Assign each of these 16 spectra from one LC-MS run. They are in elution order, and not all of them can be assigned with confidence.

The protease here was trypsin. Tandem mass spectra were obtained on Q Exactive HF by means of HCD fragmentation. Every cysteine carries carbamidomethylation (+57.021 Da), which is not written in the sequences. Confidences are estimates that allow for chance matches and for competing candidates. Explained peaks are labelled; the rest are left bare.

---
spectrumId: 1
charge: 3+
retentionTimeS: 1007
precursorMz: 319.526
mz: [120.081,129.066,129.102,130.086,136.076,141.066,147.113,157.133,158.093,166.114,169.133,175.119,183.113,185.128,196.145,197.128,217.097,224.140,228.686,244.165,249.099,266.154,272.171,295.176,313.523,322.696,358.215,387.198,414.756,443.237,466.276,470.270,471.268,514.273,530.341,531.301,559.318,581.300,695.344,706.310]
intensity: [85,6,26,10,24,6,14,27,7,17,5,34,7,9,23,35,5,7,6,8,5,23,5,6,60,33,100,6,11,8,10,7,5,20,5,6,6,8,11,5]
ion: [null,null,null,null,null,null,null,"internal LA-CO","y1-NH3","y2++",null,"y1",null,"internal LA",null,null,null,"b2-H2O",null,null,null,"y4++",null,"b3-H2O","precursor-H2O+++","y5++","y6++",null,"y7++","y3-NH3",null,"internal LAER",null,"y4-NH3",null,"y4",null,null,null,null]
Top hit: QLALAERR
Probability correct: 98%

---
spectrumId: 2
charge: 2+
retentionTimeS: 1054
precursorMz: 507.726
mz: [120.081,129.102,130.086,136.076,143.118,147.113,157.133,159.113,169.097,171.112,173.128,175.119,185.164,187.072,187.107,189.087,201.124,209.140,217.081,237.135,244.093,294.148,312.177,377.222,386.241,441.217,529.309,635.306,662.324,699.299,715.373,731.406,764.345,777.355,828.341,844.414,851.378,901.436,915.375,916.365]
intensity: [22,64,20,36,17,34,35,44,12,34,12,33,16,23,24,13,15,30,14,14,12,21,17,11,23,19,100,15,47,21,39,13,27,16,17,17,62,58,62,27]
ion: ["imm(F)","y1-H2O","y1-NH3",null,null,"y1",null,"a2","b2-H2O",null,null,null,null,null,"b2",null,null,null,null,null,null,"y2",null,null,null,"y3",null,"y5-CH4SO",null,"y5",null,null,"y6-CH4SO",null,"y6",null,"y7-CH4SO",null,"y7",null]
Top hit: VSEEEFM[+15.9949]K
Probability correct: 95%

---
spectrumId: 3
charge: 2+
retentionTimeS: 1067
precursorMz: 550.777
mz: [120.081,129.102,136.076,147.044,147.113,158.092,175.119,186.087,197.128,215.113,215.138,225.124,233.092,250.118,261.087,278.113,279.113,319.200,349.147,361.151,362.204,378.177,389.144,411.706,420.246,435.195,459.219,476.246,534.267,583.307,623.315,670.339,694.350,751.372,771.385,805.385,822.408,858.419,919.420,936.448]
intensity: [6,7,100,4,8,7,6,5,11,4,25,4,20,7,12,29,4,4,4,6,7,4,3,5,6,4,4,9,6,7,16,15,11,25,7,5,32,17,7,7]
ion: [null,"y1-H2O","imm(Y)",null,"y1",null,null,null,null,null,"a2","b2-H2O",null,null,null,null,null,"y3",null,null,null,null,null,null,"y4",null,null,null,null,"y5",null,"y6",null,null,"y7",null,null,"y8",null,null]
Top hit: ELSTSYTTAK
Probability correct: 99%

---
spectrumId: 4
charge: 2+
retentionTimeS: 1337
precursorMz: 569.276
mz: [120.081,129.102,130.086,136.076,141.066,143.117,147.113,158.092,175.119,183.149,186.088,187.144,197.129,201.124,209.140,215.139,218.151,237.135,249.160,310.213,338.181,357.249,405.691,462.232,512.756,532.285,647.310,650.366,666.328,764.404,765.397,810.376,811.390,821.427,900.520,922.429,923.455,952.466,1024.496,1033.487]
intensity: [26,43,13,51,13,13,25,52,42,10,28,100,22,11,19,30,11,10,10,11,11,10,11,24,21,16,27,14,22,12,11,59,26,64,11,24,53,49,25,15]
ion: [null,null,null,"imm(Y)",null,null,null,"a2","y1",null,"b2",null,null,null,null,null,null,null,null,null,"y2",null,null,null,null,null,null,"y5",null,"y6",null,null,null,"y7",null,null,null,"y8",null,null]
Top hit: NAMGNAQIYR
Probability correct: 98%

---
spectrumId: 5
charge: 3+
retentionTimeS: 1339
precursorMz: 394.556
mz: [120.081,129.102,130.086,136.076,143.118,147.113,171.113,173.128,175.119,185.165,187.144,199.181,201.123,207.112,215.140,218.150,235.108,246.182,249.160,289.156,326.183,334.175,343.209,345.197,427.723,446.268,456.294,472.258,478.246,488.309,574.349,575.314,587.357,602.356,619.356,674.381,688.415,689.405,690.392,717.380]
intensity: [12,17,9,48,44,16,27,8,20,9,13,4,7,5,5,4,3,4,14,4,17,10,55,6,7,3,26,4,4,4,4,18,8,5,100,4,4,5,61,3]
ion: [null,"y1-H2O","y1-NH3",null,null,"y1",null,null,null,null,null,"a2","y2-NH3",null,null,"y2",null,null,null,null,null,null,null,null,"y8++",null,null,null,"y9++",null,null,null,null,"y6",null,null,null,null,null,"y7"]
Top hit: IITHDGVDLAK
Probability correct: 90%

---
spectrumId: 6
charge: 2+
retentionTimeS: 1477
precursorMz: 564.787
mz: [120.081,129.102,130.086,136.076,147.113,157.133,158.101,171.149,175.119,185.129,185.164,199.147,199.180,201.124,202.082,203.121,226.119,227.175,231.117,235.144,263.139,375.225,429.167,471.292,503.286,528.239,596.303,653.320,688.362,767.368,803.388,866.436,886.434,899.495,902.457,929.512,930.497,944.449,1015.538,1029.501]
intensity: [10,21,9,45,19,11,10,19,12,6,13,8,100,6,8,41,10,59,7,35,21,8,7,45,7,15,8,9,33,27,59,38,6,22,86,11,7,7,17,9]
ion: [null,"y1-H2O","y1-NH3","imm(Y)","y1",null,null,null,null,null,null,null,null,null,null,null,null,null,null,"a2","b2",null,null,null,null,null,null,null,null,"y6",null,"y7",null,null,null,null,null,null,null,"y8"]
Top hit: VYVYREGDK
Probability correct: 80%

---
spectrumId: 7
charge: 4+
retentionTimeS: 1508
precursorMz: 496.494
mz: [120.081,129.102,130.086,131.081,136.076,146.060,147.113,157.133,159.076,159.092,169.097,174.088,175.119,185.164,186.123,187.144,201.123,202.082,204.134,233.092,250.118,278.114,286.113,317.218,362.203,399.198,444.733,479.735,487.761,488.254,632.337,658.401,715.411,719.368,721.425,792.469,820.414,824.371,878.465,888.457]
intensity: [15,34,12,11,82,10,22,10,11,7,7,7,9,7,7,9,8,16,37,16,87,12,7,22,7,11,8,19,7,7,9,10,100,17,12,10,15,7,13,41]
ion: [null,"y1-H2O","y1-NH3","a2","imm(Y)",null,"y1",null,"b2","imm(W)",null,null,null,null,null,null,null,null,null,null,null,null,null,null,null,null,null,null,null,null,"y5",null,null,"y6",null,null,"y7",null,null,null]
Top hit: GTLAGREEWYTSEEARK
Probability correct: 90%

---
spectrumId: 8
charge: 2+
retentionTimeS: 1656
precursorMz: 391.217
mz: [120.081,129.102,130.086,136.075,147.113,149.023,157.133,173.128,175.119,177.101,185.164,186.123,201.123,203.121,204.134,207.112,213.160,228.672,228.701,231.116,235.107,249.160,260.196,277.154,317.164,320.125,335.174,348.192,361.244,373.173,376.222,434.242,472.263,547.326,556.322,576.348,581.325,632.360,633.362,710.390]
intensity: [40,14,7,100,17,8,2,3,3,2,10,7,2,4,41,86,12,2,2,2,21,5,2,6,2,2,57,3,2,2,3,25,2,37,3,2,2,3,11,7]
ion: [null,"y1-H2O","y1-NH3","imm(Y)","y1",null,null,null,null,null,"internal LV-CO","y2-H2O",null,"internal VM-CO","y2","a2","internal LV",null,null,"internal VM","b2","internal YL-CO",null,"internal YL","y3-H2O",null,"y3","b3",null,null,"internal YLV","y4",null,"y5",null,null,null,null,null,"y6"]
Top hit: AYLVMGK
Probability correct: 95%

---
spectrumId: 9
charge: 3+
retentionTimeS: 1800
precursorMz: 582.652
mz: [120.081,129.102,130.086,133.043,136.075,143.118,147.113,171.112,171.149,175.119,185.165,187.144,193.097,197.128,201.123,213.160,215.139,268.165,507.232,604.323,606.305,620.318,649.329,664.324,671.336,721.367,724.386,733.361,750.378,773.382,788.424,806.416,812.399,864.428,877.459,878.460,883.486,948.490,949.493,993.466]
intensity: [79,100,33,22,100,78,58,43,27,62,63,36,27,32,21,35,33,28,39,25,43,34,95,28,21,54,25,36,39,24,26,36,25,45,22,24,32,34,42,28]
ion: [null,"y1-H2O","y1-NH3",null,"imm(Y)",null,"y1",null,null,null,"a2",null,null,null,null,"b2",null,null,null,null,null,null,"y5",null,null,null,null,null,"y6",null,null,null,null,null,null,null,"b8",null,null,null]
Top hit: VILKDDAQLTPNYQK
Probability correct: 45%
Runners-up: VLLKDDAQLTPNYQK (45%)

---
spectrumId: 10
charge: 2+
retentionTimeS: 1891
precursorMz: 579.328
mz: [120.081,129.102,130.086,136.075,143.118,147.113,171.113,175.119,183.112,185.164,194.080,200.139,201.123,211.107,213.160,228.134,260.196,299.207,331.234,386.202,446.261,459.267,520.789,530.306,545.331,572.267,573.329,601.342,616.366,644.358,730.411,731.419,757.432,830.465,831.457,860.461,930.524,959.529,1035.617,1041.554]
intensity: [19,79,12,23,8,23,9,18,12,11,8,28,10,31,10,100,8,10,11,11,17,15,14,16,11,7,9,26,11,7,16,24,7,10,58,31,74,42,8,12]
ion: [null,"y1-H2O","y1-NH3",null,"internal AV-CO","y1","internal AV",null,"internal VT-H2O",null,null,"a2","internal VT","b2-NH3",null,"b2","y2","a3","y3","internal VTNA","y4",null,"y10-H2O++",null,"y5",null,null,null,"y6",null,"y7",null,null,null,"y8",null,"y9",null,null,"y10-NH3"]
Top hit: VQVTNAVDALK
Probability correct: 99%

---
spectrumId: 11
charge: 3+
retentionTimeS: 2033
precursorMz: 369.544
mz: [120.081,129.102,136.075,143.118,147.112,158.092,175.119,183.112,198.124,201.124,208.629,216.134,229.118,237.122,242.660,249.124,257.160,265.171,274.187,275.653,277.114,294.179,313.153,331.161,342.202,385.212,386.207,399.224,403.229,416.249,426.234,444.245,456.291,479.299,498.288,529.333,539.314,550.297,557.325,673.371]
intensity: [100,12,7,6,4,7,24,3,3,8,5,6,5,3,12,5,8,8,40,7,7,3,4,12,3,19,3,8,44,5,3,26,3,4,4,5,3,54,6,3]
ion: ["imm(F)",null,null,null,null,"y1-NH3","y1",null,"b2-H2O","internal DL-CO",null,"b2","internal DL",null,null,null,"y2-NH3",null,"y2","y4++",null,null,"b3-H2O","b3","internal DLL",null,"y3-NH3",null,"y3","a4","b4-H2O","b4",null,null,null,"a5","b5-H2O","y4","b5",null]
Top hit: SKDLLFEVR
Probability correct: 98%

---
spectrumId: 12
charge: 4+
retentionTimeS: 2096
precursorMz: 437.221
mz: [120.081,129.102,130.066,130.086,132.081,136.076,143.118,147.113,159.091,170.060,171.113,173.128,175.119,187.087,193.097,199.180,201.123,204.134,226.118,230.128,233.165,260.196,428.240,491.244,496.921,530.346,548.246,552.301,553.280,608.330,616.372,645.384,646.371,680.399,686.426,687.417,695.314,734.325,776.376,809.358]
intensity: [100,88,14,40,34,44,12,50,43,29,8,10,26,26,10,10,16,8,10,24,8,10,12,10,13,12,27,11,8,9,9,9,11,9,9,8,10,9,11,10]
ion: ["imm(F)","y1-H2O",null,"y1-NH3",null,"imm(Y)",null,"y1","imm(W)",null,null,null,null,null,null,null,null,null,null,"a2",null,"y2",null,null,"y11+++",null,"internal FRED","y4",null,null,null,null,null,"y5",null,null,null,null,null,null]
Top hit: AWFREDFNKEYLK
Probability correct: 85%

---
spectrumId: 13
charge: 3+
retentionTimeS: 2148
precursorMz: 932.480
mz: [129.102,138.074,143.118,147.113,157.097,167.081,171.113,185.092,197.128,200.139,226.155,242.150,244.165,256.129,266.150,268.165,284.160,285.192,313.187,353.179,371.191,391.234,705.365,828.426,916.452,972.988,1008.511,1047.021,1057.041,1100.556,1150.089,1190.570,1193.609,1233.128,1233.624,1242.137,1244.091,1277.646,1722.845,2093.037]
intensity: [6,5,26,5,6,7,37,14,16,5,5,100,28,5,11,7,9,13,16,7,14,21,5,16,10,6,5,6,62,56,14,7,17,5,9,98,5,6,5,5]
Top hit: unassigned

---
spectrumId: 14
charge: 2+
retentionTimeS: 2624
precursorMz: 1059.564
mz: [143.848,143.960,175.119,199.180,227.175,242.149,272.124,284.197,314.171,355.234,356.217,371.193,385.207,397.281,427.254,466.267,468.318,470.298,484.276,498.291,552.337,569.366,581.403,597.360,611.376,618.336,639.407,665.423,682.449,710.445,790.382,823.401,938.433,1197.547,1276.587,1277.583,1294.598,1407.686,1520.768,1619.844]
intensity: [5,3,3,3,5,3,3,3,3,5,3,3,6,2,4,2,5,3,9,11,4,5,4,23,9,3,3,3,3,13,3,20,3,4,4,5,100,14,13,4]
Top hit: unidentified

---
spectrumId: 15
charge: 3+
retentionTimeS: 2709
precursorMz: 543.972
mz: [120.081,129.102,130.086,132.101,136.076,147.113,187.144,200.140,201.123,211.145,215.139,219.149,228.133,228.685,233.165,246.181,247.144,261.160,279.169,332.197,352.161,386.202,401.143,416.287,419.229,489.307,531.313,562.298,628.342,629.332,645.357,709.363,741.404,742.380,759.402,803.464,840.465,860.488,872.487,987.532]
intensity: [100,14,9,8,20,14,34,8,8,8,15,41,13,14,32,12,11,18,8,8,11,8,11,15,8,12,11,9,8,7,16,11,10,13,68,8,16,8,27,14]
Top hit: unassigned

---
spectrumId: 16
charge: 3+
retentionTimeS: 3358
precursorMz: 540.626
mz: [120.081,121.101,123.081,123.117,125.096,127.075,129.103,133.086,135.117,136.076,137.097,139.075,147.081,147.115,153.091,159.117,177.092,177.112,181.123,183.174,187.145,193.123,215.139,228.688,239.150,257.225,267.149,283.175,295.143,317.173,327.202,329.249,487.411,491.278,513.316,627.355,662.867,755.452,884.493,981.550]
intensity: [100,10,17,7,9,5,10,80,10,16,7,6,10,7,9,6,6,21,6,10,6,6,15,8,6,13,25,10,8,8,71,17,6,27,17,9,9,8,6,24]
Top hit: unknown